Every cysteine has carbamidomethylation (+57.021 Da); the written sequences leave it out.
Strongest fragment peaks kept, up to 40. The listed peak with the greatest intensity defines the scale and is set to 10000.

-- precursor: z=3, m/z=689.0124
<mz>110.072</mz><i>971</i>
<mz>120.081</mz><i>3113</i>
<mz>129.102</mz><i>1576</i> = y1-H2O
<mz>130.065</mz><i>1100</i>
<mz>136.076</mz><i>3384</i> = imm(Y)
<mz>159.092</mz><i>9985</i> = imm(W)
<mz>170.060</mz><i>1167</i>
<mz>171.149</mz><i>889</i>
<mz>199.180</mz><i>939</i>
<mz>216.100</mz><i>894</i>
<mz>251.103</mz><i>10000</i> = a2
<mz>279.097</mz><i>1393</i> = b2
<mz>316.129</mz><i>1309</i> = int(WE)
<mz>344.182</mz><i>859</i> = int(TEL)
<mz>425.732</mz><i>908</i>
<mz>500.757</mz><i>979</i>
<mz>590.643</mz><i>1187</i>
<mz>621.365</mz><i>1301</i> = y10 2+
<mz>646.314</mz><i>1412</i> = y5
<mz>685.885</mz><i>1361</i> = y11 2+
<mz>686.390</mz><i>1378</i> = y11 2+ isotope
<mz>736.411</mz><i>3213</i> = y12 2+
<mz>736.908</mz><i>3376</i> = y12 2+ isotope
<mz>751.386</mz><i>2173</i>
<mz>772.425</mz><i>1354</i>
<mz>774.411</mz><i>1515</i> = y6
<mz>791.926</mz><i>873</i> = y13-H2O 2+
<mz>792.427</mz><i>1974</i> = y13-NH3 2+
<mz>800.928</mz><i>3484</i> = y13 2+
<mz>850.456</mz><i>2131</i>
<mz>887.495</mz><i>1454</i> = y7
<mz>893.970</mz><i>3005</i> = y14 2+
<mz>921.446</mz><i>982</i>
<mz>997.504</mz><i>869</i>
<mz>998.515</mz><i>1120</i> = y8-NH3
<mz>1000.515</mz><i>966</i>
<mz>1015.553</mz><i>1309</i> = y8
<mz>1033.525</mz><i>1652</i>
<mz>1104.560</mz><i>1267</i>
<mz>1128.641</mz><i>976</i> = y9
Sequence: DYWETELLQLKEQNQK (prob. 99%)
Molecular formula: C92H141N23O31
Theoretical neutral mass: 2064.0164 Da
Matched intensity: 70%
Protein: Calcium-binding and coiled-coil domain-containing protein 2 (CALCOCO2, Q13137)
Location: 203-218
Order not fixed by the main ion series: D1-Y2, E12-K16

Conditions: Sample species: Homo sapiens. Recorded for this sample: extract: whole proteome; method: triplex SILAC (light/medium/heavy), basic reversed-phase fractionation, Q Exactive; silac mix: light lenalidomide 1 uM, medium lenalidomide 10 uM, heavy DMSO; fraction: 04. The digestion used trypsin. The data were collected using HCD fragmentation.